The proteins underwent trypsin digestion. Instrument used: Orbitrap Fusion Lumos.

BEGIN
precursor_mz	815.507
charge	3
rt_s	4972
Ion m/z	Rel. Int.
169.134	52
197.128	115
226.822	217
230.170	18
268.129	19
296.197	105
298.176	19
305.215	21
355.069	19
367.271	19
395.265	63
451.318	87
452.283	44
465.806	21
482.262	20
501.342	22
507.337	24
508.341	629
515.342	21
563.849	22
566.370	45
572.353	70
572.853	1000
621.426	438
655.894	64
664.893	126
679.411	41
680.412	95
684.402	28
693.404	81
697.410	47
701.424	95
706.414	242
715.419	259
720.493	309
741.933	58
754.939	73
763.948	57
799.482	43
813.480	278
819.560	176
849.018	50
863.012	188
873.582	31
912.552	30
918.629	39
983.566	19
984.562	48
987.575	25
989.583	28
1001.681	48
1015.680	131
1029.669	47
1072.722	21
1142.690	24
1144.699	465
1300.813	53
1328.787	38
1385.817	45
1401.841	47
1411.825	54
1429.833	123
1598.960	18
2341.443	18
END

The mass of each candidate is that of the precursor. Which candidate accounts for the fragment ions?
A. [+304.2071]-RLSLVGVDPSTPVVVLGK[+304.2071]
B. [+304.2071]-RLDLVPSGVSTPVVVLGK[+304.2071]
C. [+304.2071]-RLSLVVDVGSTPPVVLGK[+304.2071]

Choice A, [+304.2071]-RLSLVGVDPSTPVVVLGK[+304.2071]. Matched b and y ions stand at 22 for A, 16 for B and 11 for C.

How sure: confident
Fragment assignments: 572.853 -> b8 2+, 508.341 -> y2, 1144.699 -> b8, 621.426 -> y3, 720.493 -> y4, 813.480 -> b13 2+, 715.419 -> b11 2+, 706.414 -> b11-H2O 2+, 863.012 -> b14 2+, 819.560 -> y5, 1015.680 -> y7, 664.893 -> b10 2+, 1429.833 -> b11, 197.128 -> PV internal, 296.197 -> PVV internal, 451.318 -> y1, 754.939 -> b12-H2O 2+, 655.894 -> b10-H2O 2+, 395.265 -> PVVV internal, 763.948 -> b12 2+, 1411.825 -> b11-H2O, 1300.813 -> y10, 169.134 -> PV-CO internal, 1001.681 -> a7, 1029.669 -> b7, 1401.841 -> a11, 918.629 -> y6, 1328.787 -> b10, 873.582 -> b5, 912.552 -> b15 2+, 563.849 -> b8-H2O 2+, 515.342 -> b7 2+, 305.215 -> intact tag, 465.806 -> b6 2+, 482.262 -> PSTPV internal, 298.176 -> TPV internal